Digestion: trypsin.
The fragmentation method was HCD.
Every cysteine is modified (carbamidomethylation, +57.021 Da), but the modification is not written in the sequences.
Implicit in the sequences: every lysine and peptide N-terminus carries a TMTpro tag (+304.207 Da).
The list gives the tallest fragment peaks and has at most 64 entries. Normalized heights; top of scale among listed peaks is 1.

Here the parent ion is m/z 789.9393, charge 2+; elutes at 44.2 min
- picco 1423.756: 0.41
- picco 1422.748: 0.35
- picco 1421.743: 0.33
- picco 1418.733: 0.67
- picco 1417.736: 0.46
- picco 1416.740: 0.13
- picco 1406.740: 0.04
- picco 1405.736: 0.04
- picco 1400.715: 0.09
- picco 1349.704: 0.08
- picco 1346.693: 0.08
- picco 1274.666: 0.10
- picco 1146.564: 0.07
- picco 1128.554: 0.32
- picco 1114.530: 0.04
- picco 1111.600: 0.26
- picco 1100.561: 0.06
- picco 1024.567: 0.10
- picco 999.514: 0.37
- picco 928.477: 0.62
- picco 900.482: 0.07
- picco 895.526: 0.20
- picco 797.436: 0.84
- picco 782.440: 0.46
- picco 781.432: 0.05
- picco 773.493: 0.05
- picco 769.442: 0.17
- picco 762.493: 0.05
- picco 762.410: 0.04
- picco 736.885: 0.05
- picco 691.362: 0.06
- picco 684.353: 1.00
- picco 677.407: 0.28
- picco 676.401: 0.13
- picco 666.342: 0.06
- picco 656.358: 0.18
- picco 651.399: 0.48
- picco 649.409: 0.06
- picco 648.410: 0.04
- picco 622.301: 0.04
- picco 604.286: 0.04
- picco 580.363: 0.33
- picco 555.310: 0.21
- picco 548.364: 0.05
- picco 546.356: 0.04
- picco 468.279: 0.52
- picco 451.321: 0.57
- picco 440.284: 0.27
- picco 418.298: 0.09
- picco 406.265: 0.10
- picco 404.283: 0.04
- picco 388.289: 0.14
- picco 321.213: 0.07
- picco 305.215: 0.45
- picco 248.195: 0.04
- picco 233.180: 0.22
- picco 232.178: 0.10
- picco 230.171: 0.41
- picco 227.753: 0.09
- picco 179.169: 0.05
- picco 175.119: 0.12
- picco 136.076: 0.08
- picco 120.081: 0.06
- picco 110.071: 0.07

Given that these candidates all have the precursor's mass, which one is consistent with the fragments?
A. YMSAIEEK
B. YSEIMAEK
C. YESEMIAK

Candidate B.

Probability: 99%
Assigned peaks: 451.321 is y1 +K | 580.363 is y2 +E | 651.399 is y3 +A | 782.440 is y4 +M | 895.526 is y5 +I | 1024.567 is y6 +E | 1111.600 is y7 +S | 468.279 is b1 +Y | 555.310 is b2 +S | 684.353 is b3 +E | 797.436 is b4 +I | 928.477 is b5 +M | 999.514 is b6 +A | 1128.554 is b7 +E | 666.342 is b3-H2O | 440.284 is a1 | 656.358 is a3 | 769.442 is a4 | 900.482 is a5 | 1100.561 is a7 | 781.432 is parent-NH3++ | 136.076 is imm. Y | 305.215 is whole tag